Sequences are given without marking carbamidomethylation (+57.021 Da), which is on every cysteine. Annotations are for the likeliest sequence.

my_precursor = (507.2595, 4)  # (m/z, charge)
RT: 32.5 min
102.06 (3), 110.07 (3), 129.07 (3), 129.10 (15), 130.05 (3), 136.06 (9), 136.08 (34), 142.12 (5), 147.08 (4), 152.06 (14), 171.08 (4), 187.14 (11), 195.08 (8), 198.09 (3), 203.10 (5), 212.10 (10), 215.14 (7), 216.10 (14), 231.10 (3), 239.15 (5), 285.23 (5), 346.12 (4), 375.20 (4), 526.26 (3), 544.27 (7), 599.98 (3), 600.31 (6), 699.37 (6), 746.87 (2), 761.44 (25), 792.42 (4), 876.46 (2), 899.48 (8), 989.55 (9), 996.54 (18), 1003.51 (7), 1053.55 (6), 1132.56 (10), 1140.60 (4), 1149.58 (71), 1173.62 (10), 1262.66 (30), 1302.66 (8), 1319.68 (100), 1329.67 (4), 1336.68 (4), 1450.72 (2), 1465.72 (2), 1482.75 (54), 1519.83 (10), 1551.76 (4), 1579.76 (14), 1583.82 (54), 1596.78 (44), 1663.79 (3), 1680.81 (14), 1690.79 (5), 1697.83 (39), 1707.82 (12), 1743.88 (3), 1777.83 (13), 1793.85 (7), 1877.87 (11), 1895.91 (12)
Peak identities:
147.08	y1 +Q
761.44	y6
876.46	y7 +D
989.55	y8 +L
1149.58	y9 +C
1262.66	y10 +I
1319.68	y11 +G
1482.75	y12 +Y
1596.78	y13 +N
1697.83	y14 +T
215.14	b2 +IT
544.27	b5 +NTN
129.07	y1-H2O
130.05	y1-NH3
1302.66	y11-NH3
1465.72	y12-NH3
1579.76	y13-NH3
1680.81	y14-NH3
1793.85	y15-H2O
1895.91	y16-NH3
526.26	b5-H2O
1132.56	b10-H2O
187.14	a2
198.09	internal TN-H2O
216.10	internal TN
136.08	Imm-Y
Leading candidate: ITNTNYGICLDSRRSKQ (0.99)
Mods: only the fixed ones
Formula: C83H140N28O29S
Calculated mass: 2025.0062 Da
Error: +1.3 ppm
Backbone bonds with an ion: 11 of 16
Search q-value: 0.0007
Source protein: Colipase (Clps, Q9CQC2)
Residues: 97-113
Organism: Mus musculus
Precursor neutral mass: 2025.009 Da
Order taken from the database: I1-T2, S12-K16

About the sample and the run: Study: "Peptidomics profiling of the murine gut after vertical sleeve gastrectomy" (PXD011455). The sample comes from Mus musculus. Experimental condition: extract: 80% acetonitrile supernatant, HLB solid phase extraction, reduced and alkylated peptides. Digestion: none; peptides measured without protease treatment. Measurements were performed with Q Exactive as the instrument.